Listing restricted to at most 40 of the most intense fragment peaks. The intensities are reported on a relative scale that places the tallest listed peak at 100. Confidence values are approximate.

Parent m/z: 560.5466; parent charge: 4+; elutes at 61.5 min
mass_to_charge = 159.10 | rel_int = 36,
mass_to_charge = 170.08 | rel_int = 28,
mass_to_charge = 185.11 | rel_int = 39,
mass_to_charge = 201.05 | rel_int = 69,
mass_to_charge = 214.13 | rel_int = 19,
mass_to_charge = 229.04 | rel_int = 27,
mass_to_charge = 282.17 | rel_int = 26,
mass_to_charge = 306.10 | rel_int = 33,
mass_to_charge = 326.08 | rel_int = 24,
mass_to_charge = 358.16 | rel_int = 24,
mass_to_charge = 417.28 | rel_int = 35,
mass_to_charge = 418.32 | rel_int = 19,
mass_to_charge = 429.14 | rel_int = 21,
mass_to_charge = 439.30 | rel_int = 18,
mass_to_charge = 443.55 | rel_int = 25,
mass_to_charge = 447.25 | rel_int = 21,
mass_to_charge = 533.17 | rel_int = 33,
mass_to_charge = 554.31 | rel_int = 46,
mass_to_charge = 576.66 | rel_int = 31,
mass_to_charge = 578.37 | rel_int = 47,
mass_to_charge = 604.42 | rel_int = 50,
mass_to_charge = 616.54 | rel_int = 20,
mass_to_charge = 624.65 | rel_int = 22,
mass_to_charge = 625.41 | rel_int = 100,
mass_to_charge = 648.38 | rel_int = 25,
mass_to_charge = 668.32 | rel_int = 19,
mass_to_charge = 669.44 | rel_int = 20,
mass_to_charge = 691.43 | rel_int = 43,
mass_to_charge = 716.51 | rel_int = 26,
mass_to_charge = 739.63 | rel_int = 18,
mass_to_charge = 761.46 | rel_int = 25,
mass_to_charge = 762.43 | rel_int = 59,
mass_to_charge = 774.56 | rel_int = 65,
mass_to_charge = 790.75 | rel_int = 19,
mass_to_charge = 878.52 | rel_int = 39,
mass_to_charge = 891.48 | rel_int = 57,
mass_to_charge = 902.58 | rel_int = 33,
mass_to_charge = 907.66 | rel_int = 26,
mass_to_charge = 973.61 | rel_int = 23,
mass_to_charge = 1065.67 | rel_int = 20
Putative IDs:
1) WK(+8.01)PPMIDNPSYQGIWK(+8.01)PR(+10.01) 0.99
Elemental formula: C86[13C]18H153N19[15N]8O25S | Calculated mass: 2238.1618 Da | Mass error: -2.0 ppm | Explained intensity: 41% | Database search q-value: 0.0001 | Protein match: Calnexin (CANX, P27824) | Location: 383-400 | Species: Homo sapiens | Stretches of unproven order: W1-M5, D7-N8, G13-I14
Ion assignments:
* 159.10 = immonium W
* 185.11 = y1
* 282.17 = y2
* 417.28 = y10^3+
* 418.32 = y3
* 576.66 = y9^2+
* 604.42 = y4
* 616.54 = y10-H2O^2+
* 625.41 = y10^2+
* 648.38 = b5
* 669.44 = b11^2+
* 761.46 = b6
* 774.56 = y6
* 902.58 = y7
* 1065.67 = y8

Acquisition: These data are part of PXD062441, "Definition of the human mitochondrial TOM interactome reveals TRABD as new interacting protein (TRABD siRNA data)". Sample organism: Homo sapiens. Sample details: strain: HEK293 Flp-In T-REx; material: whole cell lysate; medium: SILAC DMEM high glucose with 10% dialyzed FBS; time: 72 h after siRNA transfection; silac mix: TRABD siRNA versus non-targeting siRNA. Proteolytic enzyme: trypsin. Which instrument and fragmentation? Orbitrap Ascend and HCD. Fragment tolerance: 0.5 m/z.